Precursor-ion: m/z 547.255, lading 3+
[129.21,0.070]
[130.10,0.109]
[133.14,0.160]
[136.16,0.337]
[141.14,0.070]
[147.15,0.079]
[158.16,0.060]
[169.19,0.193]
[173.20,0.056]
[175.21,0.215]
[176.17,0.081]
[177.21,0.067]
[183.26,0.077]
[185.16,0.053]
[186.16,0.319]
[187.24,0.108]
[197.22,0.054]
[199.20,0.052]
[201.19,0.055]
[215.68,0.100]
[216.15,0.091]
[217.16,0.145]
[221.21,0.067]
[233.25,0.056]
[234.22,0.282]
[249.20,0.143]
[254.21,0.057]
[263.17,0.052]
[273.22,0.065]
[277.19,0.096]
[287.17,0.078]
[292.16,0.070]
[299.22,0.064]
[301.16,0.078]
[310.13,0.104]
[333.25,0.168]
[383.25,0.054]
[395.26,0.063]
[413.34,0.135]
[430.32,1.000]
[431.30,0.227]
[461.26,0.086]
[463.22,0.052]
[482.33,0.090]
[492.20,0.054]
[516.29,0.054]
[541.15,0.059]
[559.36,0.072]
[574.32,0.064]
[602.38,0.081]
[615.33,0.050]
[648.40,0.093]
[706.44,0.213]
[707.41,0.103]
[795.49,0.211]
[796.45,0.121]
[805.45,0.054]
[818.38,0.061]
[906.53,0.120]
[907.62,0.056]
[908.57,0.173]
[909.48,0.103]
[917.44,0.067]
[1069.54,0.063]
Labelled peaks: 175.21 y1+ +R, 333.25 y3+ +GT, 430.32 y4+ +P, 215.68 y4++, 559.36 y5+ +E, 706.44 y6+ +F, 805.45 y7+ +V, 906.53 y8+ +T, 1069.54 y9+ +Y, 158.16 y1-NH3+, 413.34 y4-NH3+, 301.16 b3-H2O+, 818.38 b7-NH3+, 917.44 b8-NH3+, 234.22 a2+, 136.16 Imm-Y, 431.30 y4+ M+1, 707.41 y6+ M+1, 907.62 y8+ M+1
Candidate: NFGDHYTVFEPGTR (99%)
Modified residues: none; Theoretical neutral mass: 1638.7427 Da; Intensity explained: 45%; Cleavages seen: 8 of 13; Protein match: Isocitrate dehydrogenase [NAD] subunit gamma, mitochondrial (410396, A0A7M7R6P0); Organism: Apis mellifera; Order taken from the database: N1-H5, G12-T13

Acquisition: In terms of species, the sample is from Apis mellifera. Sample conditions: material: hemocytes; extract: cell-surface tryptic shaving peptides. Cleavage enzyme: trypsin. MS2 spectra: HCD, acquired on Orbitrap Exploris 240. Fragment m/z values are accurate only to about 0.5.